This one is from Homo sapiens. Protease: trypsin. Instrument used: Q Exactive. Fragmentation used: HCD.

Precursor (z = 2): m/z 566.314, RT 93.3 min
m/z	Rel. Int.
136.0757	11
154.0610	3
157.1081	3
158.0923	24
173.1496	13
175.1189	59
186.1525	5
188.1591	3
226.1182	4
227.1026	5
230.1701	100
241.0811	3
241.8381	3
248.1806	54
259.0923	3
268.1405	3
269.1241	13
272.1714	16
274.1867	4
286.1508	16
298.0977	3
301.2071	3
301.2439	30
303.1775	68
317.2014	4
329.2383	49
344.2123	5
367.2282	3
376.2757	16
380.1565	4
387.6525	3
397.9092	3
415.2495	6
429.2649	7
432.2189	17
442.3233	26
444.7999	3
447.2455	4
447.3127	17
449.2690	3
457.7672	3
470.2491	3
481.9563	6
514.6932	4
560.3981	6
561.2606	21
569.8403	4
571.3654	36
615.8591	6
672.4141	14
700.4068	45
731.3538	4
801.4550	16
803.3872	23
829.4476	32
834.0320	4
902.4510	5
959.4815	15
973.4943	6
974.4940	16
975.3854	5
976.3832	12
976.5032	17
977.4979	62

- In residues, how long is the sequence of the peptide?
  Its length is 7 residues.

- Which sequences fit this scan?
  {"[TMT6plex]-VIEEEQR": "secure"}

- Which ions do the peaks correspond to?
  y1-H2O	157.1081
y1-NH3	158.0923
y1	175.1189
cleaved tag	230.1701
internal-EE-H2O	241.0811
internal-EE	259.0923
y2-NH3	286.1508
a1	301.2439
y2	303.1775
b1	329.2383
y3	432.2189
b2	442.3233
y4	561.2606
b3	571.3654
a4	672.4141
b4	700.4068
a5	801.4550
y6	803.3872
b5	829.4476

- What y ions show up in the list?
  y1, y2, y3, y4 and y6.

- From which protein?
  cGMP-inhibited 3',5'-cyclic phosphodiesterase 3A (PDE3A, Q14432), residues 1089 to 1095.

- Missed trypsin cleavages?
  None were missed.